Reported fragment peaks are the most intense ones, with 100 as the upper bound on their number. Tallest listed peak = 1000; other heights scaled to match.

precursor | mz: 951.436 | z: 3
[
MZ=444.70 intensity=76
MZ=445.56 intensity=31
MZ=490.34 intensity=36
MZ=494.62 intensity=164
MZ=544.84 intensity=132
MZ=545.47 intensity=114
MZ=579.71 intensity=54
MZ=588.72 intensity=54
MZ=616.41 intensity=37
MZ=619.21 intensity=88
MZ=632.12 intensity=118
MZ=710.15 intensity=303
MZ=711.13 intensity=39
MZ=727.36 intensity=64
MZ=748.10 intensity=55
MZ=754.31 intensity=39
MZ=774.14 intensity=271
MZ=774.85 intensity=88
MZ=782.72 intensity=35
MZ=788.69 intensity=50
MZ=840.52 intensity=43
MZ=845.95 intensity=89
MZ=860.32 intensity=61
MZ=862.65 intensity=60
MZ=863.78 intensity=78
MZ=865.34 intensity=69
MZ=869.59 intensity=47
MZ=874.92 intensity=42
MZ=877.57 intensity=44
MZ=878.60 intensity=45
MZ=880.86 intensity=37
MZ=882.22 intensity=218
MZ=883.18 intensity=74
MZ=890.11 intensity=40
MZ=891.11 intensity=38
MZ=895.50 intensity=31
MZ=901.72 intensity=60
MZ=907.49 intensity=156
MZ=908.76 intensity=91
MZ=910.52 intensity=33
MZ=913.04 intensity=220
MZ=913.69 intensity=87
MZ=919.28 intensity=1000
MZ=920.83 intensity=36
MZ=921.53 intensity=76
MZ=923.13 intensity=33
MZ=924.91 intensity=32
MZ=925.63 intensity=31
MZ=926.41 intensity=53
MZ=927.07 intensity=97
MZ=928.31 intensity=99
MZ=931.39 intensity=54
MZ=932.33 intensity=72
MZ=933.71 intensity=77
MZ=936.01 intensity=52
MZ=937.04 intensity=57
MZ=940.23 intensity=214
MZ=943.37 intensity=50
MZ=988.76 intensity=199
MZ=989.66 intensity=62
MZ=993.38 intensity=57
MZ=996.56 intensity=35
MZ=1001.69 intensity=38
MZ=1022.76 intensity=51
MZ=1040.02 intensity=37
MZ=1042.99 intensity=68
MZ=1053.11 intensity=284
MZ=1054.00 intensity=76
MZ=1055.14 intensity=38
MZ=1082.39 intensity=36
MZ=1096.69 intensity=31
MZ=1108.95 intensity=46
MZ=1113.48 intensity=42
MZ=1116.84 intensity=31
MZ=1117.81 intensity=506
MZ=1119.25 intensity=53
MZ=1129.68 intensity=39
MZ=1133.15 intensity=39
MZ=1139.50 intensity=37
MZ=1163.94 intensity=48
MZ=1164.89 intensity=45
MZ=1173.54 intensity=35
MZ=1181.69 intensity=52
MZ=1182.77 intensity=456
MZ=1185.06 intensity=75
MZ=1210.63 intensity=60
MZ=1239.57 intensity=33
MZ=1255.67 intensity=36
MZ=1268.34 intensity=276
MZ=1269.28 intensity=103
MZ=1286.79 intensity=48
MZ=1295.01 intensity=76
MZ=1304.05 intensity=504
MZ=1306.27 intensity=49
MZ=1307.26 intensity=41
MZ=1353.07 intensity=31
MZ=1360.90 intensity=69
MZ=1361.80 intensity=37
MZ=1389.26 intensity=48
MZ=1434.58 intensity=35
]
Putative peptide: (tmt)-K(tmt)VSDVTSSGVQS(ph)FDEEEGDANN
Probability correct: 99%
Modified residues: a TMT 6/10/11-plex tag on the N-terminus, a TMT 6/10/11-plex tag on K1 and phosphorylation on S12
Calculated mass: 2851.2803 Da
Explained intensity: 34%
Backbone bonds with an ion: 12 of 21
Protein match: Protein FAM131B (Fam131b, Q3TY60)
Measured neutral mass: 2851.286 Da
Residues whose order the peaks leave open: K1-V5, G9-V10, F13-D14, G18-D19
Peak assignments: 1117.81 b16++, 1304.05 b20++, 710.15 b10++, 1053.11 b15++, 1268.34 b19++, 774.14 b11++, 882.22 b13-H3PO4++, 988.76 b14++, 494.62 b5++, 544.84 b6++, 632.12 b8++, 619.21 y6, 1133.15 b17-H3PO4++, 1139.50 y10, 490.34 y5, 1434.58 y12

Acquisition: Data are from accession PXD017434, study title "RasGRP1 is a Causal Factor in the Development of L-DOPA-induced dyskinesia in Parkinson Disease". The sample was prepared from Mus musculus. Sample conditions: material: striatum; treatment: L-DOPA; extract: phosphopeptide enrichment (Fe-NTA). Digestion enzyme: trypsin. Spectra from Orbitrap Fusion, fragmentation method CID. Fragment m/z values are accurate only to about 0.5.